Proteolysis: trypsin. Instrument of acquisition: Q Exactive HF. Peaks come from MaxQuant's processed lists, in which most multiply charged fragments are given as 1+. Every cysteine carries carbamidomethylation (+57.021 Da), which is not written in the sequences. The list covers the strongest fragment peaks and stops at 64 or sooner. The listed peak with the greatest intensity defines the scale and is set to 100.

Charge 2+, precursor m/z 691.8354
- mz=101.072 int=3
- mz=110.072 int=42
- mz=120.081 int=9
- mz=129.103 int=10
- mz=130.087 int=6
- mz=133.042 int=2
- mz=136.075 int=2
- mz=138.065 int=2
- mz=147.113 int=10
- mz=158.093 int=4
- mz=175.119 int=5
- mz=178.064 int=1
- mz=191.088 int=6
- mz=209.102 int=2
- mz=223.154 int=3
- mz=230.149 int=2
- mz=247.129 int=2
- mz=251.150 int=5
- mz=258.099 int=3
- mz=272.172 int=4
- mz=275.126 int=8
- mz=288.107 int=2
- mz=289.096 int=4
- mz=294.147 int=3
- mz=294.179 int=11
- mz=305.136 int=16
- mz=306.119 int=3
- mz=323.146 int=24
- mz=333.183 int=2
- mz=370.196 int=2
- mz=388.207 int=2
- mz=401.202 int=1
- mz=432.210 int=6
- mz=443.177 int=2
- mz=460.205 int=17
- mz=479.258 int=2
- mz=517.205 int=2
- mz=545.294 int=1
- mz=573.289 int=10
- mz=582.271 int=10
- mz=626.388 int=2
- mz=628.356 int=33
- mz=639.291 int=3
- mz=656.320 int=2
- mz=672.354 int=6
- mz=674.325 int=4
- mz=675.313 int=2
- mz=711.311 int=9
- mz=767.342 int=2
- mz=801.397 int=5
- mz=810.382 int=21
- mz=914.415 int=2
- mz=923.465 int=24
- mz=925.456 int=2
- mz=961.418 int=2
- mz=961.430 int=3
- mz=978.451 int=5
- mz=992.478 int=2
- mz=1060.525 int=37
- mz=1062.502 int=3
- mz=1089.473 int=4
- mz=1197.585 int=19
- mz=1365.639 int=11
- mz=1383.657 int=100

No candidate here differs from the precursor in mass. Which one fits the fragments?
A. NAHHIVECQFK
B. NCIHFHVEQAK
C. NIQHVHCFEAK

A - NAHHIVECQFK.

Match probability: 99%
Assigned peaks:
y1 +K 147.113
y2 +F 294.179
y4 +CQ 582.271
y5 +E 711.311
y6 +V 810.382
y7 +I 923.465
y8 +H 1060.525
y9 +H 1197.585
b3 +NAH 323.146
b4 +H 460.205
b5 +I 573.289
b6 +V 672.354
b7 +E 801.397
b7++ 401.202
b8 +C 961.430
y1-H2O 129.103
y1-NH3 130.087
b3-H2O 305.136
b3-NH3 306.119
b4-NH3 443.177
a2 158.093
a4 432.210
a5 545.294
internal-AH 209.102
internal-HI-CO 223.154
internal-HH-CO 247.129
internal-HI 251.150
internal-HH 275.126
internal-CQ 289.096
internal-HHI 388.207
internal-HIVE 479.258
internal-VECQ 517.205
imm. Q 101.072
imm. H 110.072
imm. F 120.081
imm. C(cam) 133.042